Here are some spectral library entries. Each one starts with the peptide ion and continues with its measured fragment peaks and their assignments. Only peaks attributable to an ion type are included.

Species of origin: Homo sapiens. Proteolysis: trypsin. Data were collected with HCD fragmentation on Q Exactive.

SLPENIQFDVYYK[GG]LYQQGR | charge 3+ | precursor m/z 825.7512
101.072 8 imm. Q
120.081 20 imm. F
136.076 64 imm. Y
173.129 100 a2
175.119 13 y1
183.113 5 b2-H2O
183.149 4 LP-CO internal
199.108 18 PE-CO internal
200.140 10 NI-CO internal
201.124 23 b2
211.144 5 LP internal
227.103 25 PE internal
228.135 8 NI internal
232.141 20 y2
242.150 6 IQ internal
244.093 5 EN internal
263.103 5 FD internal
341.146 41 PEN internal
356.194 5 NIQ internal
356.230 7 K[GG]L internal
360.200 21 y3
391.163 5 QFD internal
454.231 16 LPEN internal
488.259 25 y4
503.777 9 y7++
519.295 8 YK[GG]L internal
569.273 6 YYK[GG] internal
582.290 12 PENIQ internal
585.310 9 y8++
651.323 55 y5
682.359 4 YYK[GG]L internal
729.357 4 PENIQF internal
764.407 51 y6
1006.547 17 y7
1169.609 15 y8
1332.671 11 y9
1546.759 4 y11
Confidence: 0.99

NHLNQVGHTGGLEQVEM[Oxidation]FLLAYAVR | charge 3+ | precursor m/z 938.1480
101.072 17 imm. Q
102.056 11 imm. E
110.072 57 imm. H
120.081 46 imm. F
136.076 31 imm. Y
143.119 12 GL-CO internal
171.113 10 GL internal
175.119 45 y1
200.140 9 LN-CO internal
201.124 13 VE-CO internal
215.140 10 LE-CO internal
224.115 8 a2
228.135 13 LN internal
229.119 9 VE internal
235.083 42 b2-NH3
243.134 8 LE internal
251.151 8 HL internal
252.110 100 b2
258.109 10 EQ internal
345.225 21 y3
347.183 10 b3-H2O
348.168 8 b3-NH3
365.194 39 b3
479.237 11 b4
508.289 24 y4
558.271 17 b11++
579.327 37 y5
607.299 9 b5
614.816 9 b12++
670.823 11 b13-NH3++
679.333 22 b13++
692.412 45 y6
706.364 11 b6
734.853 14 b14-NH3++
743.365 27 b14++
792.900 9 b15++
805.495 31 y7
857.424 8 b16++
857.926 11 b16++ isotope
952.566 26 y8
1035.603 22 y9-CH4SO
1099.606 11 y9
1164.649 21 y10-CH4SO
1228.649 14 y10
Confidence: 0.99

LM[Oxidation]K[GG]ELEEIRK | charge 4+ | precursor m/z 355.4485
102.056 65 imm. E
129.103 100 y1-H2O
130.087 51 y1-NH3
147.113 72 y1
197.129 65 b2-CH4SO
208.653 47 y3++
243.134 18 b3-H2O++
264.169 47 y4-H2O++
303.215 39 y2
328.691 53 y5-H2O++
394.238 28 y6++
416.299 66 y3
449.755 31 y7-H2O++
458.759 18 y7++
545.342 66 y4
674.385 47 y5
787.470 20 y6
Confidence: 0.99

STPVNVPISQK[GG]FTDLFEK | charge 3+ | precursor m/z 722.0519
101.072 13 imm. Q
120.081 30 imm. F
129.103 19 y1-H2O
130.087 11 y1-NH3
147.113 26 y1
161.093 43 a2
189.087 40 b2
258.145 16 a3
276.156 20 y2
298.177 7 TPV internal
311.172 100 PVN internal
410.241 47 PVNV internal
423.226 18 y3
458.236 8 SQK[GG] internal
507.295 9 PVNVP internal
536.310 19 y4
562.301 7 y8-H2O++
571.299 6 y8++
571.801 6 y8++ isotope
620.380 8 PVNVPI internal
651.336 8 y5
668.373 6 PISQK[GG] internal
678.846 9 y10++
752.385 22 y6
783.915 43 y12++
899.454 36 y7
1141.593 12 y8
1356.684 15 y10
1566.819 15 y12
Confidence: 0.99

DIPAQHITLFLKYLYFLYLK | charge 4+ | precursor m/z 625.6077
101.072 3 imm. Q
110.072 4 imm. H
120.081 13 imm. F
129.103 40 y1-H2O
130.087 6 y1-NH3
136.076 21 imm. Y
141.103 12 PA-CO internal
147.113 10 y1
169.098 4 PA internal
187.145 2 IT-CO internal
201.124 100 a2
215.139 3 IT internal
223.156 2 HI-CO internal
229.119 11 b2
233.165 4 LF-CO internal
242.187 5 y2-H2O
249.160 6 YL-CO internal
251.151 3 HI internal
260.197 8 y2
261.160 4 LF internal
277.155 5 YL internal
297.156 6 PAQ internal
311.140 3 YF internal
337.163 2 AQH internal
362.210 2 TLF internal
379.205 2 b7-H2O++
423.261 7 y3
424.226 6 LYF internal
434.216 10 PAQH internal
440.219 2 YLY internal
536.346 3 y4
547.300 5 PAQHI internal
587.288 2 YLYF internal
648.346 3 PAQHIT internal
683.415 5 y5
846.478 7 y6
959.563 5 y7
1122.626 7 y8
1250.724 2 y9
1251.721 2 y9 isotope
Confidence: 0.99